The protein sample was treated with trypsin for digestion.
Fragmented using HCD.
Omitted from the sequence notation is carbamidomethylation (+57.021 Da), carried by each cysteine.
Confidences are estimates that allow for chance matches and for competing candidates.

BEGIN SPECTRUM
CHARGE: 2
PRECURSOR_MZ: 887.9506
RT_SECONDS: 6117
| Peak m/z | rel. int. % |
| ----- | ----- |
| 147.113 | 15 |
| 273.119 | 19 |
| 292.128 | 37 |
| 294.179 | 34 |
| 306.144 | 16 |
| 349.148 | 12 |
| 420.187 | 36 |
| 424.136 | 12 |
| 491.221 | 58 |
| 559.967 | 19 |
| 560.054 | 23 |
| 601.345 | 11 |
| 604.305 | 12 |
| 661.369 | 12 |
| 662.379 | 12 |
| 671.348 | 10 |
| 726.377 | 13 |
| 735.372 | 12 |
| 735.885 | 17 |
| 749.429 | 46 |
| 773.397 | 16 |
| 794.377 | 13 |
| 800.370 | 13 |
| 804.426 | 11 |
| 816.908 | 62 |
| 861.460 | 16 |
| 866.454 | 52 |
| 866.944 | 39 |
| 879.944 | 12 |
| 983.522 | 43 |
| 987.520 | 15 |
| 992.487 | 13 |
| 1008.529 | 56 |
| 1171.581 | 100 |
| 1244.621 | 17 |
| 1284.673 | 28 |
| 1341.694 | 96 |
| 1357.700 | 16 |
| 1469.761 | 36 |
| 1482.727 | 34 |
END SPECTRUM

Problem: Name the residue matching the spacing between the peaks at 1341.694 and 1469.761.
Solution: For a gap of 128.067, the match is glutamine (Q), with residue mass 128.059.

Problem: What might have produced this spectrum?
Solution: (+43.01)-VYQGLYCVAIRDFK
Est. probability: 0.99

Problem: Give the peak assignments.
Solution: y1 at 147.113, internal-YQ at 292.128, y2 at 294.179, b2 at 306.144, internal-YQG at 349.148, b4 at 491.221, b5 at 604.305, y5-NH3 at 661.369, y11++ at 671.348, y12-H2O++ at 726.377, y12++ at 735.372, y6 at 749.429, y13++ at 816.908, y8 at 1008.529, y9 at 1171.581, y10 at 1284.673, y11 at 1341.694, y12 at 1469.761